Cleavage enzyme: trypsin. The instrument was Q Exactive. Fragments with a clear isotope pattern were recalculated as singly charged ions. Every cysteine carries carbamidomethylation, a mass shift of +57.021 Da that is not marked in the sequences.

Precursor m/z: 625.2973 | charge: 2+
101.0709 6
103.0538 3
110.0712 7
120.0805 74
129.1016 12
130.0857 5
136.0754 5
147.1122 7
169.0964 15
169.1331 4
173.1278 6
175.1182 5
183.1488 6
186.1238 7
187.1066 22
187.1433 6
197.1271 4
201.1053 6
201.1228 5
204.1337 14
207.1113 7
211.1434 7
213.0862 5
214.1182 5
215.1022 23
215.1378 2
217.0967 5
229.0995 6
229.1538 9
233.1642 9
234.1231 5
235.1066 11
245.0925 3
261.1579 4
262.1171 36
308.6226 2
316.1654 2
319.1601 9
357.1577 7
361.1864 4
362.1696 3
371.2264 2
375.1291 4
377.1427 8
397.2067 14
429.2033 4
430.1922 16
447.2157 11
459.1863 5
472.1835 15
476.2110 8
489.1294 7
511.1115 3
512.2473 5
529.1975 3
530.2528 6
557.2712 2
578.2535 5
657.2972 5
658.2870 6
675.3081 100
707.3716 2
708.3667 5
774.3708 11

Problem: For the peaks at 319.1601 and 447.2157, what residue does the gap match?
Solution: The distance between the peaks is 128.0556, which fits the residue mass of glutamine (Q), 128.0586.

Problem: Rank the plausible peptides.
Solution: VDFNVPMQDGK (prob. 0.99)

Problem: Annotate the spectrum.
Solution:
* 147.1122 = y1
* 204.1337 = y2
* 319.1601 = y3
* 447.2157 = y4
* 578.2535 = y5
* 675.3081 = y6
* 774.3708 = y7
* 215.1022 = b2
* 362.1696 = b3
* 476.2110 = b4
* 129.1016 = y1-H2O
* 130.0857 = y1-NH3
* 186.1238 = y2-H2O
* 429.2033 = y4-H2O
* 430.1922 = y4-NH3
* 657.2972 = y6-H2O
* 658.2870 = y6-NH3
* 459.1863 = b4-NH3
* 557.2712 = b5-H2O
* 187.1066 = a2
* 169.1331 = internal VP-CO
* 197.1271 = internal VP
* 201.1053 = internal PM-CO
* 214.1182 = internal NV
* 229.0995 = internal PM
* 234.1231 = internal FN-CO
* 262.1171 = internal FN
* 357.1577 = internal PMQ
* 361.1864 = internal FNV
* 375.1291 = internal MQD
* 377.1427 = internal DFN
* 472.1835 = internal PMQD
* 101.0709 = imm(Q)
* 120.0805 = imm(F)

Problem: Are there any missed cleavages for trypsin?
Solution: No site was missed.

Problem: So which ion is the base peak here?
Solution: The peak at m/z 675.3081 is assigned to y6, which represents the last 6 residues (PMQDGK), charge 1+.